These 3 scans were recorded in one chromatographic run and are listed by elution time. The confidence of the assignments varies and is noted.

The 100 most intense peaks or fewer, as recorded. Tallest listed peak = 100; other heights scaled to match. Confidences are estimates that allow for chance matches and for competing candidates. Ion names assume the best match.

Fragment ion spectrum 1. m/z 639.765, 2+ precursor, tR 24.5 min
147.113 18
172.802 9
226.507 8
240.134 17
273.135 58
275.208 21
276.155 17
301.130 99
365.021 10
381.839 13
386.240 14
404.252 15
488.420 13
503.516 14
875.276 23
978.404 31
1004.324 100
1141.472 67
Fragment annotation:
- y1, 147.113
- y2, 275.208
- y3, 404.252
- y8, 978.404
- y9, 1141.472
- b2, 301.130
- b7, 875.276
- b8, 1004.324
- y3-H2O, 386.240
- a2, 273.135
Best match: HYNDDDDEKK
Probability: 45%
Not ruled out: HYDNDDDEKK (prob. 35%)
The evidence is split between these peptides.

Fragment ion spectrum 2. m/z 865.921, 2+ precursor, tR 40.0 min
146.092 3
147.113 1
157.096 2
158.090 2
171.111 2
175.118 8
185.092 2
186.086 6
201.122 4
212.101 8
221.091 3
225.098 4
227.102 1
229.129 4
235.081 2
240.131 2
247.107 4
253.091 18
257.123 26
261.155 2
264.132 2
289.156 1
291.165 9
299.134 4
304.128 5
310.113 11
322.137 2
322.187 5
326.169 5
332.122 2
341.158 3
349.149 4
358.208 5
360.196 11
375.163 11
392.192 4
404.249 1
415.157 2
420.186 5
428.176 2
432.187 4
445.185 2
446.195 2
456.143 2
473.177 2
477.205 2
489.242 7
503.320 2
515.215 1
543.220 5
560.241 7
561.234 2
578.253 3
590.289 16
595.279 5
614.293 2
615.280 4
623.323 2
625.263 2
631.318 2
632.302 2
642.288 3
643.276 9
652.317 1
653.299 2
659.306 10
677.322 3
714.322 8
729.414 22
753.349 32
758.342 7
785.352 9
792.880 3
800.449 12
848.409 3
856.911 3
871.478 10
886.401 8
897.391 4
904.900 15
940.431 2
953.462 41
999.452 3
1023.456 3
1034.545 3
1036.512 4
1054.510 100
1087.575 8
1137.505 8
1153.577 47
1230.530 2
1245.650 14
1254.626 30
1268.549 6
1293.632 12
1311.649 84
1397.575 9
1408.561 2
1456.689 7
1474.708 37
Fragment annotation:
- y1, 175.118
- y2, 289.156
- y3, 360.196
- y4, 489.242
- y5, 590.289
- y6, 753.349
- y8, 953.462
- y9, 1054.510
- y10, 1153.577
- y11, 1254.626
- y12, 1311.649
- y13, 1474.708
- b3, 257.123
- b4, 420.186
- b5, 477.205
- b6, 578.253
- b7, 677.322
- y1-NH3, 158.090
- y12-H2O, 1293.632
- y13-H2O, 1456.689
- y14-H2O++, 792.880
- b6-H2O, 560.241
- b7-H2O, 659.306
- a3, 229.129
- a4, 392.192
- precursor-H2O++, 856.911
- internal-GQ, 186.086
- internal-TV, 201.122
- internal-YG, 221.091
- internal-YGT-H2O, 304.128
- internal-YGT, 322.137
- internal-GQY, 349.149
Best match: AGQYGTVTSLYTEANR
Probability: 99%
Monoisotopic mass: 1729.8271 Da | Share of listed intensity explained: 62% | Bonds covered: 12 of 15
Further peaks fit a co-eluting peptide: DHGYGLAAPSNIEMNHQYGSEFR (3+), giving b2 253.091, b3 310.113, y2 322.187, b4 473.177, y5 595.279, b6 643.276, y6 758.342, b8 785.352, y7 886.401, y8 1023.456, y9 1137.505, y11 1397.575

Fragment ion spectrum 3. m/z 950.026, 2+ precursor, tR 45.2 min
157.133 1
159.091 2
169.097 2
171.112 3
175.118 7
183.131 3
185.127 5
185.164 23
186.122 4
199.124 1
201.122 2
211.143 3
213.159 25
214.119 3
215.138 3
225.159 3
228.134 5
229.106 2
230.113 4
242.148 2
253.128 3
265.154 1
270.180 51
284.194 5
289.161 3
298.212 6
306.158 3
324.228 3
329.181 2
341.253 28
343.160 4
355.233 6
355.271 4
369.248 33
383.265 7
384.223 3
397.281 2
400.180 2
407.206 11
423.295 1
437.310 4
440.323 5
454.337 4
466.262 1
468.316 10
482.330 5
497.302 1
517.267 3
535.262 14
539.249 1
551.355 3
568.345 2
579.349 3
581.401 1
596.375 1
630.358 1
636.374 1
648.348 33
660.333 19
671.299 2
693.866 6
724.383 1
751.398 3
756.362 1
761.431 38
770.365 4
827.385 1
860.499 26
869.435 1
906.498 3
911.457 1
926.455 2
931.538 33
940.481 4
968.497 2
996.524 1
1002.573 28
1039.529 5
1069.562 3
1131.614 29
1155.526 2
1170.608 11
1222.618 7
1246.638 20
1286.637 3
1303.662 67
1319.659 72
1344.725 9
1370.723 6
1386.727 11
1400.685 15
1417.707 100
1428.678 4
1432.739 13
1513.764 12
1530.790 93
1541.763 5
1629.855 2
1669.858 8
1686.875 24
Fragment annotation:
- y1, 175.118
- y2, 306.158
- y3, 407.206
- y4, 535.262
- y5, 648.348
- y6, 761.431
- y7, 860.499
- y8, 931.538
- y9, 1002.573
- y10, 1131.614
- y11, 1246.638
- y12, 1303.662
- y13, 1417.707
- y14, 1530.790
- y15, 1629.855
- y16, 1686.875
- b2, 213.159
- b3, 270.180
- b4, 369.248
- b5, 482.330
- b6, 596.375
- b10, 968.497
- b11, 1039.529
- y12-NH3, 1286.637
- y13-NH3, 1400.685
- y14-NH3, 1513.764
- y16-NH3, 1669.858
- b6-NH3, 579.349
- b7-NH3, 636.374
- b8-NH3, 751.398
- a2, 185.164
- a4, 341.253
- a5, 454.337
- internal-IG, 171.112
- internal-LN, 228.134
- internal-QT, 230.113
- internal-LQ, 242.148
- internal-AVI, 284.194
- internal-ILQ, 355.233
- internal-IGVL, 383.265
- internal-GVLN, 384.223
- internal-AVIL, 397.281
- internal-LNGD, 400.180
Best match: VIGVLNGDEAAVILQTMR
Probability: 99%
Monoisotopic mass: 1898.0295 Da | Share of listed intensity explained: 74% | Bonds covered: 16 of 17

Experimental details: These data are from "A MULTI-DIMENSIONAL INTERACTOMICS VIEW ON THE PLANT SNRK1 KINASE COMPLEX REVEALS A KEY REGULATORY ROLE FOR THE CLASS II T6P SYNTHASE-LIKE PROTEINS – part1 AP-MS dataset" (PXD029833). The sample was obtained from Arabidopsis thaliana. The study maps the protein interaction landscape of the plant SnRK1 kinase complex in Arabidopsis. This part holds affinity purification–mass spectrometry runs of GSrhino-tagged SnRK1 subunits and interactors, expressed in cell cultures or seedlings, with some experiments using DSP cross-linking or digitonin. Digestion was done with trypsin.